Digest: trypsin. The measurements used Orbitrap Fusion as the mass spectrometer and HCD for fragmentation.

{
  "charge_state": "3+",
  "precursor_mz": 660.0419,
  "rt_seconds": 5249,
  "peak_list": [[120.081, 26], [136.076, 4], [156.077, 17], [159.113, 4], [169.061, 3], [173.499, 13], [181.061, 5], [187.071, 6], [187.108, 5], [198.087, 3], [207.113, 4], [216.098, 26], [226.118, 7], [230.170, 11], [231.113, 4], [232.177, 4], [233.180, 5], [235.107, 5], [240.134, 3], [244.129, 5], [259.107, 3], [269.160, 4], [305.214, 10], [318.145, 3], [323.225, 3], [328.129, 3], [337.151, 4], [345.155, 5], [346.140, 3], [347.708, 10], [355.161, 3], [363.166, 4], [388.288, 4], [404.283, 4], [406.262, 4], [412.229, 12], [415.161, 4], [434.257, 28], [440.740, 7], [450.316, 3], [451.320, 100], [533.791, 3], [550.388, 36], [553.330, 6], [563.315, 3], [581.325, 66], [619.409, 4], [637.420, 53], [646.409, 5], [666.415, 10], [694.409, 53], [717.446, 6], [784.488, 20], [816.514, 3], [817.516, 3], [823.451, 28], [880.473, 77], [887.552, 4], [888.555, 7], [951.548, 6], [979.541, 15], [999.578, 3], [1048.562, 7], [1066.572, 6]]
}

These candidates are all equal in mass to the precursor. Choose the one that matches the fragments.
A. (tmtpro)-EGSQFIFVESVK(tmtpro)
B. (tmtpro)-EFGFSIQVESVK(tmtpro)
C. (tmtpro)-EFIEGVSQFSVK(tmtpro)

It is C, (tmtpro)-EFIEGVSQFSVK(tmtpro).

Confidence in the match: confident, 99%
Matched peaks: 451.320: y1; 880.473: b5; 581.325: b2; 637.420: y3; 694.409: b3; 550.388: y2; 434.257: b1; 823.451: b4; 216.098: SQ internal; 120.081: Imm-F; 784.488: y4; 979.541: b6; 666.415: a3; 305.214: intact tag; 1048.562: b7-H2O; 226.118: GVS-H2O internal; 1066.572: b7; 553.330: a2; 951.548: a6; 187.071: EG internal; 235.107: FS internal; 345.155: SQF-H2O internal; 244.129: GVS internal; 187.108: VS internal; 363.166: SQF internal; 207.113: FS-CO internal; 619.409: y3-H2O; 159.113: VS-CO internal; 406.262: a1; 169.061: EG-H2O internal; 198.087: SQ-H2O internal; 999.578: y6; 563.315: b2-H2O